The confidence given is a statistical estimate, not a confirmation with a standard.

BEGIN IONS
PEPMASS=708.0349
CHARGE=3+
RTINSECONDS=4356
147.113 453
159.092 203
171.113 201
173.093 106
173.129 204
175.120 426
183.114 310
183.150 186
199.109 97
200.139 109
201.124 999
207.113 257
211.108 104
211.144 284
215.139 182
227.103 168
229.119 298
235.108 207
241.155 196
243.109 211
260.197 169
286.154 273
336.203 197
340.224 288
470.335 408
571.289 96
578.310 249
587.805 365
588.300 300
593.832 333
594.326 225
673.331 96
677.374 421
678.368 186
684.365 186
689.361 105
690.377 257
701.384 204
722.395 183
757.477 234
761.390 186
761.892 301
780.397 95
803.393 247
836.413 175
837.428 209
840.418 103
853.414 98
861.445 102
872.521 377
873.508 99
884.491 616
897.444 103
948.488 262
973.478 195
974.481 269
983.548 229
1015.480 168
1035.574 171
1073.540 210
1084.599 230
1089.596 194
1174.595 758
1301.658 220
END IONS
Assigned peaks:
| m/z | ion |
|---|---|
| 147.113 | y1 +K |
| 587.805 | y9++ |
| 761.390 | y12++ +AYL |
| 861.445 | y14++ +SL |
| 229.119 | b2 +EV |
| 948.488 | b9 |
| 1174.595 | b11 +PE |
| 211.108 | b2-H2O |
| 201.124 | a2 |
| 159.092 | imm. W |
| 761.892 | y12++ 13C |
Proposed peptide: EVATSLAYLPEWKENIMK, 0.90
Mods: none; Molecular formula: C97H152N22O29S; Calculated mass: 2121.0816 Da; Explained intensity: 26%; Bond coverage: 6 of 17; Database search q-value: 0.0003; Neutral mass: 2121.083 Da; Stretches of unproven order: E1-V2, A3-T4, S5-L6, A7-L9, P10-E11, W12-M17
Looks chimeric with: NQVVHVPLEAYDSSLPLIK (3+), giving b2 243.109, y2 260.197, y4 470.335, b6 677.374, y7 757.477, y9 1035.574

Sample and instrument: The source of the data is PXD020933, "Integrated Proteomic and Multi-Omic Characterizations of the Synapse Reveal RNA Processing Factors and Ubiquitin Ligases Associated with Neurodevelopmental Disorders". The study covers Homo sapiens and Mus musculus. The protein sample was treated with trypsin for digestion. Tandem mass spectra were obtained on Q Exactive by means of HCD fragmentation.